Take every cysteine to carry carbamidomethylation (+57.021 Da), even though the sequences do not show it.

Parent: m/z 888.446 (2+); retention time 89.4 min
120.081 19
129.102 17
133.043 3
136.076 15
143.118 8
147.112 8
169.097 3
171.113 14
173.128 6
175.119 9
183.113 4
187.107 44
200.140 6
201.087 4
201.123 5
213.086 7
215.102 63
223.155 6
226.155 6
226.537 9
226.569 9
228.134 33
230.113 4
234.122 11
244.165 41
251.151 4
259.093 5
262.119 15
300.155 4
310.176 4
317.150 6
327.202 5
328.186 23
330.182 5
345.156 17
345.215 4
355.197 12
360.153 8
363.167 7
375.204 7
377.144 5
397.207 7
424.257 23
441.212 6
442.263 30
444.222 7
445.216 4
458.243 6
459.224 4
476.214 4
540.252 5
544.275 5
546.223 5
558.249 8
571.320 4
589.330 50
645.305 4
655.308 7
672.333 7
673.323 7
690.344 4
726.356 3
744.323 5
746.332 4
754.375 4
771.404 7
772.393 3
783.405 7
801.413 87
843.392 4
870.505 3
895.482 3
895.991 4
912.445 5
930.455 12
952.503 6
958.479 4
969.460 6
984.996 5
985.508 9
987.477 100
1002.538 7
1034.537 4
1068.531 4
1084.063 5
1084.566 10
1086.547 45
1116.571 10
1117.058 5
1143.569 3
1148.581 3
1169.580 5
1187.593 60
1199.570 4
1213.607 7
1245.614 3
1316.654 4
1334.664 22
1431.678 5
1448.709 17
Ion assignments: [(120.081, "imm(F)"), (129.102, "y1-H2O"), (147.112, "y1"), (173.128, "int(TV-CO)"), (183.113, "int(TV-H2O)"), (187.107, "a2"), (200.140, "int(IN-CO)"), (201.123, "int(TV)"), (213.086, "int(PD)"), (215.102, "b2"), (226.155, "y2-H2O"), (228.134, "int(IN)"), (234.122, "int(NF-CO)"), (244.165, "y2"), (262.119, "int(NF)"), (310.176, "b3-H2O"), (327.202, "y3-H2O"), (328.186, "b3"), (345.156, "int(NFT-H2O)"), (345.215, "y3"), (360.153, "int(PDF)"), (363.167, "int(NFT)"), (375.204, "int(INF)"), (424.257, "y4-H2O"), (442.263, "y4"), (571.320, "y5-H2O"), (589.330, "y5"), (655.308, "int(PDFPTP)"), (672.333, "b6-H2O"), (673.323, "b6-NH3"), (690.344, "b6"), (771.404, "b7-H2O"), (772.393, "b7-NH3"), (783.405, "y7-H2O"), (801.413, "y7"), (912.445, "y8-H2O"), (930.455, "y8"), (969.460, "y9-H2O"), (987.477, "y9"), (1068.531, "y10-H2O"), (1086.547, "y10"), (1169.580, "y11-H2O"), (1187.593, "y11"), (1316.654, "y12-H2O"), (1334.664, "y12"), (1431.678, "b13"), (1448.709, "y13")]
Call: DVINFTVGEPDFPTPK, probability 99%
Molecular formula: C82H122N18O26; Bond coverage: 13 of 15; Source protein: Aspartate/tyrosine/aromatic aminotransferase (Ferpe_1083, H9UCE5); Residues: 28-43; Residues the ladder does not order: D1-V2, P10-D11

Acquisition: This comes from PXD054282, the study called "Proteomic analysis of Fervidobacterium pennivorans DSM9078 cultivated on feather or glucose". The specimen is from Fervidobacterium pennivorans DSM 9078. Sample conditions: strain: DSM 9078; genome: CP003260. Peptides were produced with trypsin as the protease. The mass spectrometer used for acquisition was Orbitrap Exploris 480.